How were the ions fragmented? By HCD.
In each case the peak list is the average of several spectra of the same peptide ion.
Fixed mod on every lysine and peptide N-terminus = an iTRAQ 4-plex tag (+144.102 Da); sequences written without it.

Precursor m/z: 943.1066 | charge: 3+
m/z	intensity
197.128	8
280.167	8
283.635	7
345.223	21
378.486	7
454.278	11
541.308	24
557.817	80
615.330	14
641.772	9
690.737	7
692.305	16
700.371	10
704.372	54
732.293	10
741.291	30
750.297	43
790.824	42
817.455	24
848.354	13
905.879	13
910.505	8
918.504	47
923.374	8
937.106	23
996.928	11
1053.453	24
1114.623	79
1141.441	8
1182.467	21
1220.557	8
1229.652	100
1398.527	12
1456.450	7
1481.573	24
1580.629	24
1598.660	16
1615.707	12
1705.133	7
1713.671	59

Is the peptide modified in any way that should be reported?
Yes, record phosphorylation on S6.

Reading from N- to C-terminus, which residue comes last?
Lysine, symbol K.

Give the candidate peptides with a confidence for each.
SLPEES[Phospho]GEETDTVDPVTLYSYK, very strong

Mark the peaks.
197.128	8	int(PV)
280.167	8	unknown
283.635	7	unknown
345.223	21	b2
378.486	7	unknown
454.278	11	y2
541.308	24	y3
557.817	80	y8^2+
615.330	14	y9^2+
641.772	9	unknown
690.737	7	unknown
692.305	16	unknown
700.371	10	b5
704.372	54	y4
732.293	10	unknown
741.291	30	unknown
750.297	43	unknown
790.824	42	unknown
817.455	24	y5
848.354	13	unknown
905.879	13	unknown
910.505	8	unknown
918.504	47	y6
923.374	8	unknown
937.106	23	prec-H2O^3+
996.928	11	unknown
1053.453	24	unknown
1114.623	79	y8
1141.441	8	unknown
1182.467	21	b9
1220.557	8	unknown
1229.652	100	y9
1398.527	12	b11
1456.450	7	unknown
1481.573	24	b12-H2O
1580.629	24	b13-H2O
1598.660	16	b13
1615.707	12	b14-H3PO4
1705.133	7	unknown
1713.671	59	b14